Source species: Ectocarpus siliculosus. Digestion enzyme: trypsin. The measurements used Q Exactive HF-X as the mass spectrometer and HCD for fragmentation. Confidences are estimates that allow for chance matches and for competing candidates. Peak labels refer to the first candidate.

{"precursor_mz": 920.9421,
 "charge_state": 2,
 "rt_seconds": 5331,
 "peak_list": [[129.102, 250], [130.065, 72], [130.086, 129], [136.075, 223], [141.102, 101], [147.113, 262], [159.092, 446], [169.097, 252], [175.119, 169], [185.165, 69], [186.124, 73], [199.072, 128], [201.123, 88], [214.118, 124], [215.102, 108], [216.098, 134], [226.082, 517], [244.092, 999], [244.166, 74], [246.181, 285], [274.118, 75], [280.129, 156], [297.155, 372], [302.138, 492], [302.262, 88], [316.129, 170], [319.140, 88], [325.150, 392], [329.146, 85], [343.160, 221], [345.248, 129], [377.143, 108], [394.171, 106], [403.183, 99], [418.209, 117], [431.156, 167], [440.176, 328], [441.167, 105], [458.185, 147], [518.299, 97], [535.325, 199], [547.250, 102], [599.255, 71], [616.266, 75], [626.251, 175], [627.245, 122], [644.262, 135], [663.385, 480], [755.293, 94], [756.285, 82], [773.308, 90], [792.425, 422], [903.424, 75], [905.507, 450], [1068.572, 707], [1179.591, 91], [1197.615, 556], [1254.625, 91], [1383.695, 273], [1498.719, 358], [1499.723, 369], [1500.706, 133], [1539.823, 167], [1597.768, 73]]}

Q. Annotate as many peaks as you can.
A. {"y1 +K": 147.113, "y2 +V": 246.181, "y3 +V": 345.248, "y4 +W(kyn)": 535.325, "y6 +GA": 663.385, "y7 +E": 792.425, "y8 +L": 905.507, "y9 +Y": 1068.572, "y10 +E": 1197.615, "y11 +W": 1383.695, "y12 +D": 1498.719, "b2 +EN": 244.092, "b3 +V": 343.160, "b4 +D": 458.185, "b5 +W": 644.262, "b6 +E": 773.308, "y1-H2O": 129.102, "y1-NH3": 130.086, "y4-NH3": 518.299, "b2-H2O": 226.082, "b3-H2O": 325.150, "b4-H2O": 440.176, "b5-H2O": 626.251, "b5-NH3": 627.245, "b6-H2O": 755.293, "b6-NH3": 756.285, "a2": 216.098, "internal-NV-CO": 186.124, "internal-NV": 214.118, "internal-VD": 215.102, "internal-WE": 316.129, "internal-GAW(kyn)": 319.140, "internal-NVD": 329.146, "internal-GAW(kyn)V": 418.209, "internal-DWE": 431.156, "immonium Y": 136.075, "immonium W": 159.092, "y12 13C": 1499.723}

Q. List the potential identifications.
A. ENVDWEYLEGAW(kyn)VVK
Est. probability: 90%

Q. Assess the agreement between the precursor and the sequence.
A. The theoretical value, m/z 920.9412, yields a relative error of +0.9 ppm.